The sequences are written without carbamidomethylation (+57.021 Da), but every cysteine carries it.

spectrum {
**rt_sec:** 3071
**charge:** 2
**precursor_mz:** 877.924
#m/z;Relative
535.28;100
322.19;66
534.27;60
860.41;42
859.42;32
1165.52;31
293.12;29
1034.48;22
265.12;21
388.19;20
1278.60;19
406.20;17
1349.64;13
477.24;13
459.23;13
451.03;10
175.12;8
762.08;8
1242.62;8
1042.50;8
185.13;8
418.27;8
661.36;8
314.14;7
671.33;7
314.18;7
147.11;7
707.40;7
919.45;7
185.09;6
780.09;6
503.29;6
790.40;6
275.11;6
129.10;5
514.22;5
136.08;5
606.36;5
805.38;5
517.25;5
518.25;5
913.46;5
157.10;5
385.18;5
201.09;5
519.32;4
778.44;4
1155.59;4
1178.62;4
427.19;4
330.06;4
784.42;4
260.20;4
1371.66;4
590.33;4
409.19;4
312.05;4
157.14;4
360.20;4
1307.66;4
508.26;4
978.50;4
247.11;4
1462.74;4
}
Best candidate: EYLALMDEESANEIK [confident, 99%]
Mods: none | Elemental formula: C75H119N17O29S | Monoisotopic mass: 1753.8080 Da | Share of listed intensity explained: 34% | Bonds covered: 11 of 14 | Protein: Magnesium transporter MgtE (mgtE, A0AAW9K256) | Protein positions: 115-129 | Organism: Carnobacterium maltaromaticum | Observed mass: 1753.833 Da | Order not shown by the fragments: E1-Y2, S10-A11, N12-E13
Fragment annotation: y1-H2O = 129.10, imm(Y) = 136.08, y1 = 147.11, y2 = 260.20, a2 = 265.12, b2-H2O = 275.11, b2 = 293.12, b3-H2O = 388.19, b3 = 406.20, b4-H2O = 459.23, b4 = 477.24, y4 = 503.29, b5 = 590.33, y6 = 661.36, y7 = 790.40, y8 = 919.45, y9 = 1034.48, y10 = 1165.52, y11 = 1278.60, y12 = 1349.64, y13 = 1462.74
Likely interfering peptide: SPEAESLEELYVM(ox)SR (2+, m/z 878.42): y1 = 175.12, b2 = 185.09, b3 = 314.14, b4 = 385.18, y3 = 409.19, y4 = 508.26, b5 = 514.22, y5 = 671.33, y6 = 784.42, y7 = 913.46, y8 = 1042.50, y9 = 1155.59, y10 = 1242.62, y11 = 1371.66

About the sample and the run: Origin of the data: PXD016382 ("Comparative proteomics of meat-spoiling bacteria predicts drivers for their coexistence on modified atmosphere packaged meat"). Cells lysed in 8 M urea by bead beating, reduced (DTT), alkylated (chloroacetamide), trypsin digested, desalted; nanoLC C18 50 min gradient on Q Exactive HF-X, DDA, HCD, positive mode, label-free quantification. Sample details: material: bacterial cells; medium: meat simulation medium; time: exponential growth phase. Digestion enzyme: trypsin. The measurements used Q Exactive HF-X as the mass spectrometer and HCD for fragmentation.